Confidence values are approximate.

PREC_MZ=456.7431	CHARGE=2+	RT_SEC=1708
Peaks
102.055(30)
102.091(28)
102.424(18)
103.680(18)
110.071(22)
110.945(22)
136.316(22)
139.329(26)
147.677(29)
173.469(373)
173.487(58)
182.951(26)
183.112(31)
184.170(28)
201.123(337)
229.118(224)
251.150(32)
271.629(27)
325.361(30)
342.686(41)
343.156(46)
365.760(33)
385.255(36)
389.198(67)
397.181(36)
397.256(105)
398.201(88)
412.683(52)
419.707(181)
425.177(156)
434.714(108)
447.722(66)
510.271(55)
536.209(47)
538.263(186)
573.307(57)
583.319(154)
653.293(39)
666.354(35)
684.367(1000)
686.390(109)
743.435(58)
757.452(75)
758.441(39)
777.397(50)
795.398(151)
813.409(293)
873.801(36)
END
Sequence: VETGEHIK
Estimated confidence: confident, 99%
Elemental formula: C39H65N11O14 | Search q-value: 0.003 | Organism: Schizosaccharomyces japonicus | Peptide ends: one end was not made by the enzyme | Order taken from the database: G4-E5, I7-K8
Peaks accounted for:
E immonium 102.055
H immonium 110.071
a2 201.123
b2 229.118
internal-HI 251.150
y6++ 342.686
y3 397.256
y7-H2O++ 398.201
internal-TGEH 425.177
y5 583.319
b6 653.293
y6-H2O 666.354
y6 684.367
y7-H2O 795.398
y7 813.409

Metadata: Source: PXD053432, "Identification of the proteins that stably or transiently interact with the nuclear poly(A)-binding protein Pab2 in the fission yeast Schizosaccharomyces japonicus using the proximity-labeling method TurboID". Sample: Schizosaccharomyces japonicus. Experimental condition: material: vegetative cells; genotype: Pab2-TurboID fusion; treatment: bait: Pab2-TurboID proximity labeling; extract: streptavidin enrichment of biotinylated proteins. Protein cleavage by trypsin. Fragment spectra were generated by HCD and measured on Orbitrap Fusion.